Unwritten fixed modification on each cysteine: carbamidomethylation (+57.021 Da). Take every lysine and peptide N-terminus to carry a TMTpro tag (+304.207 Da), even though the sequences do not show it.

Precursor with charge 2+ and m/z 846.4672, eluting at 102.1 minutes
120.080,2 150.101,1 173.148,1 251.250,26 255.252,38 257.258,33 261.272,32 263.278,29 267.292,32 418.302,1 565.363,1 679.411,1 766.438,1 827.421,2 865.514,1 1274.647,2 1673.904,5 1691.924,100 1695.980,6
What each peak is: 827.421 = y4+; 1274.647 = y8+; 418.302 = b1+ +L; 565.363 = b2+ +F; 679.411 = b3+ +N; 766.438 = b4+ +S; 865.514 = b5+ +V; 1691.924 = precursor+; 120.080 = immonium F
Best match: LFNSVCESK, 90%
Monoisotopic mass: 1690.9209 Da
Backbone bonds with an ion: 5 of 8
Taxon: Cricetulus griseus
Measured neutral mass: 1690.920 Da
Residues whose order the peaks leave open: C6-K9

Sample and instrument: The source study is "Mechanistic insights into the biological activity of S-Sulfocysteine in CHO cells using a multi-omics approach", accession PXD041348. The sample was sourced from Cricetulus griseus. Conditions of this sample: run type: fraction series; strain: CHO-K1 GS; material: cells; extract: tryptic peptides, high pH reversed-phase fraction; fraction: fraction 3. Enzyme used for proteolysis: trypsin. Instrument used: timsTOF Pro.